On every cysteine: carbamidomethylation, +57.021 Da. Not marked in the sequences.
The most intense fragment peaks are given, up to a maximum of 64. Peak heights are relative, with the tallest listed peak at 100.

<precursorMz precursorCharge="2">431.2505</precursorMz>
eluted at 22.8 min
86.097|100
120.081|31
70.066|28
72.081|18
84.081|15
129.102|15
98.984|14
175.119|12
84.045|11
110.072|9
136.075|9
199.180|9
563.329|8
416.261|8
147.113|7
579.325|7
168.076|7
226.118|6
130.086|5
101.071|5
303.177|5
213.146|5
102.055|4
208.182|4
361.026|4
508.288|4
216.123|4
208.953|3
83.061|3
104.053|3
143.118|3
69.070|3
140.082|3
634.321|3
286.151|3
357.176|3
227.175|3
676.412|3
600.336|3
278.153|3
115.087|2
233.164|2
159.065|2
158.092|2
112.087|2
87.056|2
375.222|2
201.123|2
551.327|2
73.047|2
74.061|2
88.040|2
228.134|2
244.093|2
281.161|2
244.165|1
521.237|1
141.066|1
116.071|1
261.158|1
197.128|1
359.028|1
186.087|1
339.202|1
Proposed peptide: QGLFLQR
ID confidence: secure
Formula: C39H64N12O10 | Precursor mass error: -0.5 ppm | Cleavages seen: 5 of 6 | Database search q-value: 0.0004 | Residues the ladder does not order: Q1-G2
Assigned peaks:
| m/z | ion |
|---|---|
| 84.045 | imm(Q-NH3) |
| 86.097 | imm(L/I) |
| 101.071 | a1 |
| 112.087 | imm(R-NH3) |
| 120.081 | imm(F) |
| 158.092 | a2 |
| 168.076 | b2-H2O |
| 175.119 | y1 |
| 186.087 | b2 |
| 233.164 | int(LF-CO) |
| 261.158 | int(LF) |
| 281.161 | b3-H2O |
| 286.151 | y2-NH3 |
| 303.177 | y2 |
| 416.261 | y3 |
| 563.329 | y4 |
| 676.412 | y5 |

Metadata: Digest: trypsin. Note that the instrument was Q Exactive HF.